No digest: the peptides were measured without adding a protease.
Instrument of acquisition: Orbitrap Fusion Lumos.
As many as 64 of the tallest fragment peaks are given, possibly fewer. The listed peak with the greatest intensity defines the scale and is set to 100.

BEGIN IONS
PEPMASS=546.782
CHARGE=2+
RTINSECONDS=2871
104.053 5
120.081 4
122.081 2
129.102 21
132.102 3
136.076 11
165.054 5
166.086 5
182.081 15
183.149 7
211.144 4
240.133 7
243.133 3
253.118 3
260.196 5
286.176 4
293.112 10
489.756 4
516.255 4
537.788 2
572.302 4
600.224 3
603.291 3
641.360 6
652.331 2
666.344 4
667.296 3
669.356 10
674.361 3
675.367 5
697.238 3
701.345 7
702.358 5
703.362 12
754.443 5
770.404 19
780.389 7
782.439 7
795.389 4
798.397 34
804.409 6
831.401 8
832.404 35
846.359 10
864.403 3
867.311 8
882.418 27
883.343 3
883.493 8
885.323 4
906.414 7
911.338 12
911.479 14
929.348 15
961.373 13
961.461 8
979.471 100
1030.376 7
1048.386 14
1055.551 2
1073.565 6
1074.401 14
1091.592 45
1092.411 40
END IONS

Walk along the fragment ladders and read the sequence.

Converting the precursor at m/z 546.782 (2+) to neutral mass gives 1091.549 Da.

We read the y series from the C-terminus, starting from water plus a proton (19.018):
y1 182.081: +163.063 = Y
y 666.344: +484.263 = an open gap
y 795.389: +129.045 = E
y 882.418: +87.029 = S
y 979.471: +97.053 = P
Spacing between the final y ion and MH+: 113.09 = L/I

b series (read from the N-terminus; start 1.007, a proton):
b2 211.144: +210.137 = a gap consistent with L/I + P
b 669.356: +458.212 = an open gap
b 782.439: +113.083 = L/I
b 911.479: +129.040 = E
Spacing between the final b ion and MH+ minus water: 163.07 = Y

From b 669.356, y 666.344 and the neutral mass: 242.14 = a gap consistent with E + L/I, or K + N

Together the steps give LPSE[242.14 Da]LEY, with each open stretch written as its mass. Any L could be I.

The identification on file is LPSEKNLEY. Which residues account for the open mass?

242.14: KN, 242.138 by calculation
Its calculated mass is 1091.550 Da, and the precursor gives 1091.549.

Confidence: secure, 99%
Fragment assignments: 136.076 Y immonium; 182.081 y1; 183.149 a2; 211.144 b2; 293.112 y2-H2O; 641.360 a6; 652.331 b6-NH3; 666.344 y5; 669.356 b6; 754.443 a7; 782.439 b7; 795.389 y6; 864.403 y7-H2O; 882.418 y7; 911.479 b8; 961.461 y8-H2O; 979.471 y8